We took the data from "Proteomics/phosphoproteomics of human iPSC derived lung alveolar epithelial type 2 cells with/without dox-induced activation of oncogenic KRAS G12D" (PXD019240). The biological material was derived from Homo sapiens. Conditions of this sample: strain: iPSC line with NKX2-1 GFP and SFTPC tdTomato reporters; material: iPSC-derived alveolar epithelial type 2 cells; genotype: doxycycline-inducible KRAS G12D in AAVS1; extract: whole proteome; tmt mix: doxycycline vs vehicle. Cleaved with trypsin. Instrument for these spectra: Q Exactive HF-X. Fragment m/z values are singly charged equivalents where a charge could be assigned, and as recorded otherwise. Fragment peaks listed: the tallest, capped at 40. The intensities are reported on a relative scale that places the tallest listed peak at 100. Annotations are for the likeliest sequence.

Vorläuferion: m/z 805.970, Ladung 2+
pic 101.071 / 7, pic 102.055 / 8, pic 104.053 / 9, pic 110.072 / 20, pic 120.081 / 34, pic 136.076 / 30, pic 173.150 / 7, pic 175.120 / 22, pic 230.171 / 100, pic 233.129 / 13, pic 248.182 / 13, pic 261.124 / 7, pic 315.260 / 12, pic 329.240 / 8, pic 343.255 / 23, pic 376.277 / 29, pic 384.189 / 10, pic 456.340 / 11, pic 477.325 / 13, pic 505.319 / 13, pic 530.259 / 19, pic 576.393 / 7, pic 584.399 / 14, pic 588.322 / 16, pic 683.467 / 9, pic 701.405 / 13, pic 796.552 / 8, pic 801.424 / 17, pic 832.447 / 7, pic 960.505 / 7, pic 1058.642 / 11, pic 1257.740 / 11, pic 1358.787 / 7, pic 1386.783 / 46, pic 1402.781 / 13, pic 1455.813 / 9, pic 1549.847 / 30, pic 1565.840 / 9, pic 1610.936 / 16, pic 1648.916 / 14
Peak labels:
175.120,y1
530.259,y4
343.255,b1
456.340,b2
584.399,b3
683.467,b4
796.552,b5
384.189,y3-NH3
315.260,a1
1610.936,p
101.071,Q immonium
102.055,E immonium
230.171,cleaved tag
Top hit: (+229.16)-LIQVLIGDEPER
Chance of being right: 99%
Formula: C69[13C]4H124N17[15N]O22; Theoretical neutral mass: 1609.9242 Da; Matched intensity: 39%; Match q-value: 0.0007; Measured neutral mass: 1609.925 Da; Order not fixed by the main ion series: I6-D8, E9-E11